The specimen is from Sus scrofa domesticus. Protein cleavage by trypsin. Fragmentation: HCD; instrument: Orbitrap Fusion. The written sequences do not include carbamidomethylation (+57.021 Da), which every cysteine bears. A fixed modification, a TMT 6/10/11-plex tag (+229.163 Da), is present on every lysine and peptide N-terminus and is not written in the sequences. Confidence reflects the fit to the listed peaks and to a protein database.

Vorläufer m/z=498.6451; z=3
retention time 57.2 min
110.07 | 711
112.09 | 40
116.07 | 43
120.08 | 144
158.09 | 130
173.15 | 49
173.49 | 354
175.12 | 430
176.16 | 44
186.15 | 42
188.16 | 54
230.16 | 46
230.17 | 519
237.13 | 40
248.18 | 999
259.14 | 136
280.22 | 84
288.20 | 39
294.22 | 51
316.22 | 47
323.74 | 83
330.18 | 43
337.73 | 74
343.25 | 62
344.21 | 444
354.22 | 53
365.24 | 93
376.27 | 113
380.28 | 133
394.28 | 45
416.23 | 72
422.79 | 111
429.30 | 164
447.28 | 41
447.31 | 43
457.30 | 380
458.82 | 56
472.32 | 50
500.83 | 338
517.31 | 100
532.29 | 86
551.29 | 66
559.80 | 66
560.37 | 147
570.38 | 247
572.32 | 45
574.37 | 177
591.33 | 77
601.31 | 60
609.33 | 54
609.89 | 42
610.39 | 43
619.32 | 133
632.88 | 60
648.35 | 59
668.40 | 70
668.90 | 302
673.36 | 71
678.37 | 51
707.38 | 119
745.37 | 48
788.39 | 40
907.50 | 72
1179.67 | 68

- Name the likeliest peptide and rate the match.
  - KSIGVGFATR [0.99]

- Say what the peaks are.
  R-NH3 immonium = 112.09; F immonium = 120.08; y1-NH3 = 158.09; y1 = 175.12; intact tag = 230.17; y2-NH3 = 259.14; b1²⁺ = 294.22; y3-NH3 = 330.18; b2²⁺ = 337.73; b3²⁺ = 394.28; b4²⁺ = 422.79; b5²⁺ = 472.32; b6²⁺ = 500.83; y5 = 551.29; b7²⁺ = 574.37; b8²⁺ = 609.89; b8²⁺ iso1 = 610.39; y7 = 707.38; y9 = 907.50

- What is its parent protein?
  Fatty acid-binding protein, heart (FABP3, O02772), residues 22 to 31 (shared; other genes: 20).

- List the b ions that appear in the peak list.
  b1, b2, b3, b4, b5, b6, b7 and b8.

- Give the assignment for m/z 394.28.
  The peak at m/z 394.28 is b3²⁺: the first 3 residues (KSI), charge 2+.

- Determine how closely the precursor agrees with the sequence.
  The mass error is +0.2 ppm, as the calculated m/z is 498.6450.